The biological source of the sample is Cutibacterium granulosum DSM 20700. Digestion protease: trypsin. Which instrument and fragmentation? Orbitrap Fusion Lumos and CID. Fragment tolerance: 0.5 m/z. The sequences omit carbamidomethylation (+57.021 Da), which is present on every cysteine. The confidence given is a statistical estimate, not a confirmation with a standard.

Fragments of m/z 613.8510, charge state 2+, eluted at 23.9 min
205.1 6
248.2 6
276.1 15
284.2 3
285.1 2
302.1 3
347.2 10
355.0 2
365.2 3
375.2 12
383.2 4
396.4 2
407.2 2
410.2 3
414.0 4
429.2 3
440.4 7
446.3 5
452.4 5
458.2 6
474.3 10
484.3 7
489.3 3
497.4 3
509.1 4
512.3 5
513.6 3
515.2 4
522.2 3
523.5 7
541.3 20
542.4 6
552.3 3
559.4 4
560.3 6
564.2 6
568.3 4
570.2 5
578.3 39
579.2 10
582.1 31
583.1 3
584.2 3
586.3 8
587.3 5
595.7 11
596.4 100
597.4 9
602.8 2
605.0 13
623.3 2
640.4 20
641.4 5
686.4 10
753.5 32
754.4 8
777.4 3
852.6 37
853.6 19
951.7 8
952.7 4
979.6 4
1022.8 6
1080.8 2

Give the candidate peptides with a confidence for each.
GM(+15.99)AVVIVGHVTK - confident, 99%

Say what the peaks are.
y4 at 484.3, y5 at 541.3, y6 at 640.4, y7 at 753.5, y8 at 852.6, y9 at 951.7, y10 at 1022.8, b2 at 205.1, b3 at 276.1, b4 at 375.2, b5 at 474.3, b6 at 587.3, b7 at 686.4, b10 at 979.6, y6-NH3 at 623.3, a5 at 446.3, a6 at 559.4, y3 or a4 at 347.2, prec-H2O++ at 605.0, y5 iso1 at 542.4, y6 iso1 at 641.4, y7 iso1 at 754.4, y8 iso1 at 853.6, y9 iso1 at 952.7

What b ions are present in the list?
b2, b3, b4, b5, b6, b7 and b10.

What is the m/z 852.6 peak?
Assignment for m/z 852.6: y8, i.e. the last 8 residues (VIVGHVTK), charge 1+.

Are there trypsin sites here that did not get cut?
It has none.